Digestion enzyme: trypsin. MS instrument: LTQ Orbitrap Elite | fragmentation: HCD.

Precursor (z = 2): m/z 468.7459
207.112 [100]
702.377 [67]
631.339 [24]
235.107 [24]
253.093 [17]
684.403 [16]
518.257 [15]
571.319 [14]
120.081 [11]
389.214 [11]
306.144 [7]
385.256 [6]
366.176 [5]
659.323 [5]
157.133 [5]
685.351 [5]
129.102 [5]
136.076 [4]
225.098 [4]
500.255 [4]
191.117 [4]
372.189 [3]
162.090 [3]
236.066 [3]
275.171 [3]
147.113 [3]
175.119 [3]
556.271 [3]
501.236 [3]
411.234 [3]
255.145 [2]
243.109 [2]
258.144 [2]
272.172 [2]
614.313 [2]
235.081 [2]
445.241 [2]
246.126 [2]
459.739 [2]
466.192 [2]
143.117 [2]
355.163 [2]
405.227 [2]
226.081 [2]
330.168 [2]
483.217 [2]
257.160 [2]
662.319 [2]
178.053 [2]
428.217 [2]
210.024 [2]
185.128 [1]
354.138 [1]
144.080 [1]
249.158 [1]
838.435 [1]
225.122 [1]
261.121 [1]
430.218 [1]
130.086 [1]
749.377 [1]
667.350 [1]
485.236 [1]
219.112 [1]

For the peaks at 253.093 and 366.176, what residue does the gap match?
It works out to 113.083, which fits leucine or isoleucine (L/I) (residue mass 113.084).

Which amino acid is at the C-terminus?
Arginine (R).

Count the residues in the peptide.
The peptide is 8 residues long.

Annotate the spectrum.
175.119 y(1), 272.172 y(2), 385.256 y(3), 571.319 y(5), 684.403 y(6), 411.234 y(7)(2+), 253.093 b(2), 366.176 b(3), 219.112 b(4)(2+), 255.145 y(2)-17, 235.081 b(2)-18, 225.098 a(2), 459.739 parent-18(2+)

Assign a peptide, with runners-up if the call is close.
DHLADLPR - 98%
Looks chimeric with: SFALENQK (2+), giving 147.113 y(1), 235.107 b(2), 275.171 y(2), 306.144 b(3), 389.214 y(3), 518.257 y(4), 631.339 y(5), 702.377 y(6)